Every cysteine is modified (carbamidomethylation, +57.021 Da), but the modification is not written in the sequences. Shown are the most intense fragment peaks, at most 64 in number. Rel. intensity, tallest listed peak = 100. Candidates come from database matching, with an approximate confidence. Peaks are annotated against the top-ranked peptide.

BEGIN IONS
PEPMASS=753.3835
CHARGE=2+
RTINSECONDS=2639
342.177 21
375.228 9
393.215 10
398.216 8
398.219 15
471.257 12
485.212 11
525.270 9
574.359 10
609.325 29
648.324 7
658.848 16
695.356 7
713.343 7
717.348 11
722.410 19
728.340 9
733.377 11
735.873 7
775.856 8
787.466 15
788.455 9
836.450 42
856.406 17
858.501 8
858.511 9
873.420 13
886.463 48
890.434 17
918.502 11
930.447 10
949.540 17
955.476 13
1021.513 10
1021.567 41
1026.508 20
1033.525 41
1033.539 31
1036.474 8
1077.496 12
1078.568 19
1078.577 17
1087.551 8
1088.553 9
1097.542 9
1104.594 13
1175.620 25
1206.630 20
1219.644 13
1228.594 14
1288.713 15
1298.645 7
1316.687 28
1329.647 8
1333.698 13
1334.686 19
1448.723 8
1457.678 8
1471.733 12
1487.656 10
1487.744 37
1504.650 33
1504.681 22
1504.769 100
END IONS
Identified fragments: y3 +VEK at 375.23, y5 +SF at 609.33, y6 +L at 722.41, y7 +N at 836.45, y8 +I at 949.54, y9 +E at 1078.58, y10 +Q at 1206.63, y11 +Q at 1334.69, y12 +N at 1448.72, y11-H2O at 1316.69, y11-H2O(2+) at 658.85
Proposed peptide: GNQQEINLSFVEK
Assignment confidence: confident
Competing matches: none found
PTMs: none
Theoretical neutral mass: 1504.7522 Da
Precursor error: +0.2 ppm
Explained intensity: 21%
Bonds covered: 9 of 12
Neutral mass: 1504.752 Da
Probably co-isolated: VNQIGSLSETMAAVQMAQHNK (3+), giving b3 at 342.18, y3 at 398.22, y7 at 856.41, y8 at 955.48, y9 at 1026.51, y11 at 1228.59, y12 at 1329.65

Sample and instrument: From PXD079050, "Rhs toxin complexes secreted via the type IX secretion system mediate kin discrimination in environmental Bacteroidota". The sample under study is from Chryseobacterium nematophagum. Protease used: trypsin. Instrument for these spectra: timsTOF HT.